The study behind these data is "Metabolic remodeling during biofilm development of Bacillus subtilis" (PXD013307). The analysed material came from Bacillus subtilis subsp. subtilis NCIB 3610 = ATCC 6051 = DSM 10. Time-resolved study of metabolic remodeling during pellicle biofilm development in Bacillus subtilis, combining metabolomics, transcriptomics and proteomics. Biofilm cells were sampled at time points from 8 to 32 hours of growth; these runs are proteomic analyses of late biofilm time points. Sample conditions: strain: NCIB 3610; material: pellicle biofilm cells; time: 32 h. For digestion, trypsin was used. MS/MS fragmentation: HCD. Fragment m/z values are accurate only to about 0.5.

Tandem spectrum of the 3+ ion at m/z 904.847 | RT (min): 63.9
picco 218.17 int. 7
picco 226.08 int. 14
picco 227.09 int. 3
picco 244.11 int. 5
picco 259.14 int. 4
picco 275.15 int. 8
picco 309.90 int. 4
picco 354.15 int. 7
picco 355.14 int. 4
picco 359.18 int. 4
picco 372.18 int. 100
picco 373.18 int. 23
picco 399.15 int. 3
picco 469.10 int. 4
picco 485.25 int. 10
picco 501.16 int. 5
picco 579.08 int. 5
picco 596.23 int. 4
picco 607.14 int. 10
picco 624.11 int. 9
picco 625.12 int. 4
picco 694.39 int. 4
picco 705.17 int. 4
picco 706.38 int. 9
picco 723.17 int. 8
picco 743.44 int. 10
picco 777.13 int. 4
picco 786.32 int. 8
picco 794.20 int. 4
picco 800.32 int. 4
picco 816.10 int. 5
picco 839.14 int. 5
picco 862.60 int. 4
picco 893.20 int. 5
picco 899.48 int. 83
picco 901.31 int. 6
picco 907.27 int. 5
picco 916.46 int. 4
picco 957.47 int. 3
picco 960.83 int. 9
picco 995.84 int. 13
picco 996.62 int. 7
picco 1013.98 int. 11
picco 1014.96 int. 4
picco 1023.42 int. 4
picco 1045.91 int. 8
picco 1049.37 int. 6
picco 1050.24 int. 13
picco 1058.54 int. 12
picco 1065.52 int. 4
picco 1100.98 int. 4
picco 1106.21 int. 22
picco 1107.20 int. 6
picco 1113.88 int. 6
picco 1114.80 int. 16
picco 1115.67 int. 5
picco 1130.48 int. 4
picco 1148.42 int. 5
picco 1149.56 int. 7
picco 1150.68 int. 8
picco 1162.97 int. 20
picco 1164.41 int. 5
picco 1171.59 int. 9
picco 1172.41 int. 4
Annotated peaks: y2 +AK at 218.17; y3 +G at 275.15; y4 +P at 372.18; y5 +I at 485.25; y11 at 1065.52; y19^2+ at 995.84; b6 at 624.11; b7 +V at 723.17; b20^2+ at 1058.54; b21^2+ +I at 1114.80; b22^2+ +I at 1171.59; y4-H2O at 354.15; b4-NH3 at 399.15; b6-NH3 at 607.14; b19-NH3^2+ or b19-H2O^2+ at 1013.98; y4 M+1 at 373.18; b6 M+1 at 625.12
Suggested sequence: QADTAHVALAWLLTRPAIDAIIPGAK (confidence 95%)
Chemical formula: C124H202N34O34
Calculated monoisotopic mass: 2711.5123 Da
Backbone bonds with an ion: 8 of 25
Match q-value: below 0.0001
Species: Bacillus subtilis